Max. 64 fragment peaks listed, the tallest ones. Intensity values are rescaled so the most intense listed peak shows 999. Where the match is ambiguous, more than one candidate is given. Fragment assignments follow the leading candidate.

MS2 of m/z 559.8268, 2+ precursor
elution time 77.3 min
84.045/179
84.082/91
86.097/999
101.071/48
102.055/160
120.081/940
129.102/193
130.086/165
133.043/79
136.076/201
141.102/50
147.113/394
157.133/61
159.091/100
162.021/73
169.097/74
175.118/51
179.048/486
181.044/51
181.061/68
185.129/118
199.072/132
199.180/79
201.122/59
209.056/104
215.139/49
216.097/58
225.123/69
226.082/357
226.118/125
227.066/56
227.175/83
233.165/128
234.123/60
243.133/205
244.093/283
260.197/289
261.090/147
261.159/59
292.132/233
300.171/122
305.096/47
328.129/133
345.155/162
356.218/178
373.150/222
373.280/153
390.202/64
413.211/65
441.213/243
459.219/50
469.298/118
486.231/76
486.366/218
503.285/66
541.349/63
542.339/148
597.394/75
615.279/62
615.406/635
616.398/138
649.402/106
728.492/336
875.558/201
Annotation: 84.045 [E-H2O immonium], 84.082 [K-NH3 immonium], 86.097 [L/I immonium], 102.055 [a(1)], 120.081 [F immonium], 129.102 [y(1)-H2O], 130.086 [y(1)-NH3], 147.113 [y(1)], 199.180 [int LL-CO], 215.139 [int LE-CO], 216.097 [a(2)], 225.123 [int LE-H2O], 226.082 [b(2)-H2O], 227.066 [b(2)-NH3], 227.175 [int LL], 233.165 [int FL-CO], 243.133 [int LE], 244.093 [b(2)], 260.197 [y(2)], 261.159 [int FL], 356.218 [int LEL], 373.150 [b(3)-H2O], 373.280 [y(3)], 390.202 [int FLE], 486.231 [b(4)-H2O], 486.366 [y(4)], 503.285 [int FLEL], 597.394 [y(5)-H2O], 615.279 [b(5)-H2O], 615.406 [y(5)], 728.492 [y(6)], 875.558 [y(7)]
Call: ENFLELLIK
Match confidence: near certain
Lower-ranked matches: -
Chemical formula: C53H87N11O15
Error: +0.7 ppm
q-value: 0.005
From protein: Uncharacterized protein (PSYICH_LOCUS3426, A0A9P0G9R7)
Position in protein: 14-22
Neutral mass: 1117.639 Da
Termini: one end was not made by the enzyme

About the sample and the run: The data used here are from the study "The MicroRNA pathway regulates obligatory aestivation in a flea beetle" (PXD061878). The biological material was derived from Psylliodes chrysocephalus. Experimental condition: material: whole body, adult females (pool of 4). Digestion was done with trypsin. MS2 spectra: HCD, acquired on Q Exactive.